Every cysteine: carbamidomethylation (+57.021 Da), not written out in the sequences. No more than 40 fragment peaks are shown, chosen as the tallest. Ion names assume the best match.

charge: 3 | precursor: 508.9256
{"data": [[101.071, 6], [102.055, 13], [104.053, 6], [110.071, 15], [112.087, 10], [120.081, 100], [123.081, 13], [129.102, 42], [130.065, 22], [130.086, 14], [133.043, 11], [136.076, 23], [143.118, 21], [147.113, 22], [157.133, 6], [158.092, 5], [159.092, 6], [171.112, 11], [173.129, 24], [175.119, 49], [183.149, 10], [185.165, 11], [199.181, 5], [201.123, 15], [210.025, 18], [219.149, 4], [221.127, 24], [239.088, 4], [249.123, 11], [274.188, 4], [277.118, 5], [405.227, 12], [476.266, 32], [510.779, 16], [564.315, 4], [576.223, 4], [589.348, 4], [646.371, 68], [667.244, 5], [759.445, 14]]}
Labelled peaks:
175.12 y(1) +R
274.19 y(2) +V
405.23 y(3) +M
476.27 y(4) +A
589.35 y(5) +L
646.37 y(6) +G
759.45 y(7) +L
249.12 b(2) +TF
667.24 b(5) +EEC
158.09 y(1)-NH3
221.13 a(2)
143.12 int LG-CO
171.11 int LG
277.12 int FE
102.06 immonium E
104.05 immonium M
112.09 immonium R-NH3
120.08 immonium F
133.04 immonium C(cam)
Best match: TFEECVLGLAMVR, 99%
Backbone bonds with an ion: 9 of 12
Source protein: Pre-mRNA-processing factor 39 (PRPF39, Q86UA1)
Position in protein: 446-458
Organism: Homo sapiens
Measured neutral mass: 1523.755 Da

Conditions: Sample from Homo sapiens. Proteolytic enzyme: trypsin. Spectra were acquired by HCD fragmentation.